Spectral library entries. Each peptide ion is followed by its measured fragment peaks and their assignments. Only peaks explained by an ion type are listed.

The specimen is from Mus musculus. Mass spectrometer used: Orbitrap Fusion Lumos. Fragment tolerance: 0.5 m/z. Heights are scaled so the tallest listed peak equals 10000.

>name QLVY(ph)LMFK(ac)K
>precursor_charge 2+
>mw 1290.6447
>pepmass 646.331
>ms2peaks
- 129.08 [10000] (y1-H2O)
- 147.09 [5028] (y1)
- 317.10 [3104] (y2)
- 323.17 [2456] (b3-H2O)
- 341.18 [4307] (b3)
- 595.24 [2796] (y4)
- 708.33 [1909] (y5)
- 951.36 [2910] (y6)
- 975.43 [2234] (b7)
- 1050.41 [3958] (y7)
- 1163.40 [2938] (y8)
- 1164.34 [1970] (y8 isotope)
//
Reliability: almost certain, 99%